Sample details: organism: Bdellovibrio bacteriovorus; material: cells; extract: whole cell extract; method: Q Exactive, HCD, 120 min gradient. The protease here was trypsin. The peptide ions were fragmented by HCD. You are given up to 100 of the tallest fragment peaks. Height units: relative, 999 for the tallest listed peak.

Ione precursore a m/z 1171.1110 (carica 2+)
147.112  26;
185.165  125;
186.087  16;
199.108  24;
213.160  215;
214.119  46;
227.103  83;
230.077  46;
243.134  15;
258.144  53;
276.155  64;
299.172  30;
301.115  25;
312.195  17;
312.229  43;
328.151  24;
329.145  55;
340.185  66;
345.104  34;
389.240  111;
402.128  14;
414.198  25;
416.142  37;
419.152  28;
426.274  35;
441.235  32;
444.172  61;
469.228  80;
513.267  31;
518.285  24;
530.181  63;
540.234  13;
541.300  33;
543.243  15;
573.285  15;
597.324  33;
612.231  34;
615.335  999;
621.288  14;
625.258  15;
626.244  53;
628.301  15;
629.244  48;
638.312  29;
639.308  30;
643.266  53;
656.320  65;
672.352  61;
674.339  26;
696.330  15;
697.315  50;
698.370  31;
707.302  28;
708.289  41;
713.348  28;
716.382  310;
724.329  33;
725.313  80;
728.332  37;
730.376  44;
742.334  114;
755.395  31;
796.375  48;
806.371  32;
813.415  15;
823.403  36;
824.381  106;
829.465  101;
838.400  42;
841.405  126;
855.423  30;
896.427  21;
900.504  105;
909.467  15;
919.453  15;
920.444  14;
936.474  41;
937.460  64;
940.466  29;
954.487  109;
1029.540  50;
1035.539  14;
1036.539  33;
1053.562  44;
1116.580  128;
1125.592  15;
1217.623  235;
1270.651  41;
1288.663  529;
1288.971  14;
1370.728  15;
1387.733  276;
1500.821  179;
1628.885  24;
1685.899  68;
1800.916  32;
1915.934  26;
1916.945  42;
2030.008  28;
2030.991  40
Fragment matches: y1 at 147.112 | y2 at 276.155 | y3 at 389.240 | y4 at 518.285 | y5 at 615.335 | y6 at 716.382 | y7 at 829.465 | y8 at 900.504 | y9 at 1029.540 | y10 at 1116.580 | y11 at 1217.623 | y12 at 1288.663 | y13 at 1387.733 | y14 at 1500.821 | y15 at 1628.885 | y16 at 1685.899 | y17 at 1800.916 | y18 at 1915.934 | y19 at 2030.008 | b2 at 213.160 | b3 at 312.229 | b4 at 426.274 | b5 at 541.300 | b6 at 656.320 | b7 at 713.348 | b8 at 841.405 | b9 at 954.487 | b10 at 1053.562 | y2-H2O at 258.144 | y5-H2O at 597.324 | y6-H2O at 698.370 | y12-H2O at 1270.651 | b6-H2O at 638.312 | b6-NH3 at 639.308 | b7-NH3 at 696.330 | b8-H2O at 823.403 | b8-NH3 at 824.381 | b9-H2O at 936.474 | b9-NH3 at 937.460 | b10-H2O at 1035.539 | b10-NH3 at 1036.539 | a2 at 185.165 | a8 at 813.415 | internal-GQ at 186.087 | internal-TP at 199.108 | internal-VN at 214.119 | internal-PE at 227.103 | internal-ND at 230.077 | internal-EI at 243.134 | internal-GQL at 299.172 | internal-DGQ at 301.115 | internal-LTP at 312.195 | internal-TPE at 328.151 | internal-VND at 329.145 | internal-PEI at 340.185 | internal-NDD at 345.104 | internal-NDDG at 402.128 | internal-DGQL at 414.198 | internal-DDGQ at 416.142 | internal-LTPE at 441.235 | internal-VNDD at 444.172 | internal-PEIE at 469.228 | y18 isotope at 1916.945
Suggested sequence: LVVNDDGQLVATSEALTPEIEK (confidence 0.99)
Modified residues: none
Matched intensity: 81%
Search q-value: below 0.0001
From protein: Leucine--tRNA ligase (leuS, Q6MQU3)
Precursor neutral mass: 2340.207 Da
Residues the ladder does not order: L1-V2